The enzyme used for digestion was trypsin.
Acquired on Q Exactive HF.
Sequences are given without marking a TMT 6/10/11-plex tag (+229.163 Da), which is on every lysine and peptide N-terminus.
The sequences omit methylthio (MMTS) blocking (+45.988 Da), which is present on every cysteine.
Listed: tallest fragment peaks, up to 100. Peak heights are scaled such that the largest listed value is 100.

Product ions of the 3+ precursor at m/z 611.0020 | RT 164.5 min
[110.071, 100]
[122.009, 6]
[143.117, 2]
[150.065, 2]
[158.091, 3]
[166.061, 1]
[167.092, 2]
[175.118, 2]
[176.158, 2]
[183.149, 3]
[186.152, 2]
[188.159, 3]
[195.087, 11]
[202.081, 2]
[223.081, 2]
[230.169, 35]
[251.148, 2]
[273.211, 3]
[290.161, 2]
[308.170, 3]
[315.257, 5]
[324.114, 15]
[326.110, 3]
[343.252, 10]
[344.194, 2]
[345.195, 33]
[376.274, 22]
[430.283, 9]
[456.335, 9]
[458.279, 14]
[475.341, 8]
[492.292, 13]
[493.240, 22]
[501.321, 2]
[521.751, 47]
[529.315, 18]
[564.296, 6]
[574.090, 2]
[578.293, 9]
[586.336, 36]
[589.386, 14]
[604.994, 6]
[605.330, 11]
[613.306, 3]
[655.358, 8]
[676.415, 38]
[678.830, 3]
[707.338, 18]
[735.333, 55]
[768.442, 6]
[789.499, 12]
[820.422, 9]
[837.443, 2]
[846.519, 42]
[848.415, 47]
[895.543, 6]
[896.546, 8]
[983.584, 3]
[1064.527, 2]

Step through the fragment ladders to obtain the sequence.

The neutral mass of the precursor (m/z 611.0020, 3+) is 1829.984 Da.

From the C-terminus, the y series, with water plus one proton (19.018) as its origin:
y1 376.274: +357.256 = K(+229.16)
y2 475.341: +99.067 = V
y3 589.386: +114.045 = N
y4 676.415: +87.029 = S
y5 789.499: +113.084 = L/I
y6 846.519: +57.020 = G
y7 983.584: +137.065 = H
Whole peptide (MH+) minus the last y ion: 847.41 = an unresolved gap

b series, read from the N-terminus, starting from a proton (1.007):
b1 345.195: +344.188 = D with the terminal +229.16
b2 458.279: +113.084 = L/I
b3 529.315: +71.036 = A
b4 586.336: +57.021 = G
b5 735.333: +148.997 = C(+45.99)
b6 848.415: +113.082 = L/I

Result: DLAGCIHGLSNVK, 1829.990 Da (calculated). These steps cannot tell L from I.

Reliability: very strong
Fragment assignments: y1 +K 376.274, y2 +V 475.341, y3 +N 589.386, y4 +S 676.415, y5 +L 789.499, y6 +G 846.519, y7 +H 983.584, y7^2 492.292, b1 +D 345.195, b2 +L 458.279, b3 +A 529.315, b4 +G 586.336, b5 +C 735.333, b6 +I 848.415, b7^2 +H 493.240, b8^2 +G 521.751, b9^2 +L 578.293, b11^2 +SN 678.830, a2 430.283, a3 501.321, a5 707.338, a6 820.422, precursor-H2O^3 604.994, precursor-NH3^3 605.330, internal-HG-CO 167.092, internal-HG 195.087, internal-SN 202.081, internal-IH 251.148, internal-IHG 308.170, immonium H 110.071, cleaved tag 230.169